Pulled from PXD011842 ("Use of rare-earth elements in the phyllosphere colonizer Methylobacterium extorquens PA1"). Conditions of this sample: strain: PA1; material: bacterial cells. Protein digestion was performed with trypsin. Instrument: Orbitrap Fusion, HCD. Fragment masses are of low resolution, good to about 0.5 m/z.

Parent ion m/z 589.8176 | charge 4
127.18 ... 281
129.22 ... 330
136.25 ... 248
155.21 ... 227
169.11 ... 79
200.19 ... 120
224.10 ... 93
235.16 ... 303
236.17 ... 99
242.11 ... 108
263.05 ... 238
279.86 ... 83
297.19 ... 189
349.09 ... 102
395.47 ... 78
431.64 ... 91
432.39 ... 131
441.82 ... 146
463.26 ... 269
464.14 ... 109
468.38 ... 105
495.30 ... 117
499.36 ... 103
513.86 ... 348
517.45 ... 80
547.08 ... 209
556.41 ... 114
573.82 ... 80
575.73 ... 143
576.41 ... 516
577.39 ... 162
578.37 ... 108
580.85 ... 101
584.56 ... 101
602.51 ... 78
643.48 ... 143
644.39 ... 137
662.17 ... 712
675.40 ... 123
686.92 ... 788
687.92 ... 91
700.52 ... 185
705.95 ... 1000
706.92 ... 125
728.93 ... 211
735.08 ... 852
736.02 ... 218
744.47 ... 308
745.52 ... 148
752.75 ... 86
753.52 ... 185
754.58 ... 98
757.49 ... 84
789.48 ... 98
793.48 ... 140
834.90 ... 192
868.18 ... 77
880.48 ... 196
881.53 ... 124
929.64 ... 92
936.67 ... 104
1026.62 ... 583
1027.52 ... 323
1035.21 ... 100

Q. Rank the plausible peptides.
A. {"GPSGPARPSAGVPAKPNATSGPLNR": "firm"}

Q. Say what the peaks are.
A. 127.18: a2, 155.21: b2, 224.10: b3-H2O, 242.11: b3, 395.47: b9-H2O++, 441.82: y13+++, 468.38: b11++, 499.36: y4, 513.86: y10++, 556.41: y5, 643.48: y6, 662.17: y13++, 686.92: y21+++, 735.08: y23+++, 744.47: y7, 745.52: y7 13C, 789.48: b9-H2O, 929.64: y9 or b21++, 1026.62: y10, 1027.52: y10 13C

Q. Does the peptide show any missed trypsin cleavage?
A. No.

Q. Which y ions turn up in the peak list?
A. y4, y5, y6, y7, y10, y13, y21 and y23.

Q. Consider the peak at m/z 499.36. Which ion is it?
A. m/z 499.36 is due to y4, that is, the last 4 residues (PLNR), charge 1+.